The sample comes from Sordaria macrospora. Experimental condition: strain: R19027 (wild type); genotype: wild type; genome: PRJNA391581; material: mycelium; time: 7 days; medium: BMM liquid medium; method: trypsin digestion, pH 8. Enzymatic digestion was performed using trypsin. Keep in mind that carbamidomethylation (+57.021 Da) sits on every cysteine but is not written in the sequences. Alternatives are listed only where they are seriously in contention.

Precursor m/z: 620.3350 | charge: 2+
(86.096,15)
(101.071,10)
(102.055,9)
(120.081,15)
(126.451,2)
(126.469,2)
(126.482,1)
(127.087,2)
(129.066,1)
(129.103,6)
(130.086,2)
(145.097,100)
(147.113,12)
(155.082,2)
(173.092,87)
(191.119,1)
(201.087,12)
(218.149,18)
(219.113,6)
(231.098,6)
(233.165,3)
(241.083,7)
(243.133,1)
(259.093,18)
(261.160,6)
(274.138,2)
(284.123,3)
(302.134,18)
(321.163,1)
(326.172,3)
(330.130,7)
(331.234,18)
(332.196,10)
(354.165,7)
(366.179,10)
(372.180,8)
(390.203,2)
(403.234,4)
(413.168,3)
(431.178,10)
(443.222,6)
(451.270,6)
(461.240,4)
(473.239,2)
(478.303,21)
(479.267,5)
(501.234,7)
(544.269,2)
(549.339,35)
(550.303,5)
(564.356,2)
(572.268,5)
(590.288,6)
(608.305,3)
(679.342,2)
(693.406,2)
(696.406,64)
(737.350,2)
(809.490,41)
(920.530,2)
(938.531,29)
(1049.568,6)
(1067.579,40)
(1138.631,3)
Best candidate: TAEELFAFLAK
Assignment confidence: confident
Close rivals: -
Modified residues: none
Elemental formula: C59H90N12O17
Calculated mass: 1238.6547 Da
Mass error: +0.6 ppm
Share of listed intensity explained: 88%
Bond coverage: 9 of 10
Source protein: glucokinase (SMACR_01265, A0A8S8ZXR2)
Location: 304-314
Organism: Sordaria macrospora
Neutral mass: 1238.655 Da
Annotation: L/I immonium (86.096), E immonium (102.055), F immonium (120.081), y1-H2O (129.103), y1-NH3 (130.086), a2 (145.097), y1 (147.113), b2-H2O (155.082), b2 (173.092), internal FA-CO (191.119), internal AE (201.087), y2 (218.149), internal FA (219.113), internal EE-CO (231.098), internal LF-CO (233.165), internal EE-H2O (241.083), internal EL (243.133), internal EE (259.093), internal LF (261.160), a3 (274.138), b3-H2O (284.123), b3 (302.134), internal AEE (330.130), y3 (331.234), internal LFA (332.196), internal FAF (366.179), internal ELF (390.203), internal AFLA (403.234), b4-H2O (413.168), b4 (431.178), internal ELFA (461.240), y4 (478.303), internal LFAF (479.267), y5 (549.339), y6 (696.406), y7 (809.490), y8-H2O (920.530), y8 (938.531), y9-H2O (1049.568), y9 (1067.579)